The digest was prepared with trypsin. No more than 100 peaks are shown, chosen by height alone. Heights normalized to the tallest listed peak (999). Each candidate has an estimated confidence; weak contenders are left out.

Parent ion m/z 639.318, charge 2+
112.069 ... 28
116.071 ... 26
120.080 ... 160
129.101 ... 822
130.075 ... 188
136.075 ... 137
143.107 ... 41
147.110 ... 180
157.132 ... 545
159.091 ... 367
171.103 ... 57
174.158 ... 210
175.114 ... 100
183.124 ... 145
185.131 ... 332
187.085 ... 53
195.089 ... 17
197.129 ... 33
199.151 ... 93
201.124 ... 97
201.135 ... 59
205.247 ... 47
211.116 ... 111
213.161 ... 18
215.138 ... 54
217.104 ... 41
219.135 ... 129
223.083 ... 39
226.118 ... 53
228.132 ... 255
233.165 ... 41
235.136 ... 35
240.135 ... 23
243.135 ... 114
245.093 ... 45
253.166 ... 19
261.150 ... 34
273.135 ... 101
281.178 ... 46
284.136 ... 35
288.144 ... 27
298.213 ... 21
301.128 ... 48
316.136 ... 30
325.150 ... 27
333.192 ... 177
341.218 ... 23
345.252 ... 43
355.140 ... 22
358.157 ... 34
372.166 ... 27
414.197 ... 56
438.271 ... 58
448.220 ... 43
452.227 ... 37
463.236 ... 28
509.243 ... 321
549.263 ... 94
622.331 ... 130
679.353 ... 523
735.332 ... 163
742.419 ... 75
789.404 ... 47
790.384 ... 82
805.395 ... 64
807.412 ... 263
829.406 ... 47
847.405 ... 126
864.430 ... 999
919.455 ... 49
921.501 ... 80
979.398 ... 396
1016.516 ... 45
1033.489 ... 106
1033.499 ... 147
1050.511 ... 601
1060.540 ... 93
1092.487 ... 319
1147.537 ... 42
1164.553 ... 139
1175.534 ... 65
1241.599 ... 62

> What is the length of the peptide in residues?
The peptide has 11 residues.

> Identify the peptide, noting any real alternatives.
INWGQGIGNYR [90%]

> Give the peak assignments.
immonium Y at 136.075 | immonium W at 159.091 | b(2) at 228.132 | WGQ internal at 372.166 | IGNY internal at 448.220 | y(3) at 452.227 | y(4) at 509.243 | y(5) at 622.331 | y(6) at 679.353 | y(7)-NH3 at 790.384 | y(7) at 807.412 | y(8)-NH3 at 847.405 | y(8) at 864.430 | y(9)-NH3 at 1033.489 | y(9) at 1050.511 | y(10)-NH3 at 1147.537 | y(10) at 1164.553

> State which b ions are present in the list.
b2.

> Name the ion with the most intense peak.
m/z 864.430 is assigned as y(8), that is, the last 8 residues (GQGIGNYR), charge 1+.

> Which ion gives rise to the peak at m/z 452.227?
That peak, m/z 452.227, is y(3): the last 3 residues (NYR), charge 1+.